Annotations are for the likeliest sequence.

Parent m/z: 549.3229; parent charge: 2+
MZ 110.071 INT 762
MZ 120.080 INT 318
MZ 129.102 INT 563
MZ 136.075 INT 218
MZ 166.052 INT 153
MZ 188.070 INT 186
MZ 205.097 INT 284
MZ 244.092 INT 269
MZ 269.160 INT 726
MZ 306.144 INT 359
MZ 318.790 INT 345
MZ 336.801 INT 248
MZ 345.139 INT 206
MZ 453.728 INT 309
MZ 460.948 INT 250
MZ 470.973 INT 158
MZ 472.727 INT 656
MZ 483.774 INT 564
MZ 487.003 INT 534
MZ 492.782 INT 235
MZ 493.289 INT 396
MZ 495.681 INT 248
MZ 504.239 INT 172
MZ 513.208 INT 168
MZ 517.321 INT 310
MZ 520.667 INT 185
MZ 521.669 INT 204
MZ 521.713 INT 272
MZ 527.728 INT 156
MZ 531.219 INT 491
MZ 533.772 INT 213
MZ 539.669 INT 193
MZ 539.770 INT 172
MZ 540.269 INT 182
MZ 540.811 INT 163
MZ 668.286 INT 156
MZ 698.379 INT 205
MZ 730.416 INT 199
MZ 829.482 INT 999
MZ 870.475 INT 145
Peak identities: 269.160 [y2 +HL]; 870.475 [y7]; 730.416 [b6]; 829.482 [b7 +V]; 483.774 [b8^2+ +H]; 517.321 [p-CH4SO^2+]; 540.811 [p-NH3^2+]; 110.071 [immonium H]
Proposed peptide: KVM[+15.9949]ELLVHL
Match probability: 99%
Modified residues: oxidation on M3
Formula: C50H88N12O13S
Monoisotopic mass: 1096.6315 Da
Bond coverage: 4 of 8
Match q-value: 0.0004

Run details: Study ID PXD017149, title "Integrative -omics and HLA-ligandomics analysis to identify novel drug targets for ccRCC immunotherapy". The sample was taken from Homo sapiens. The samples were not digested with a protease. Instrument: LTQ Orbitrap (fragmentation by HCD).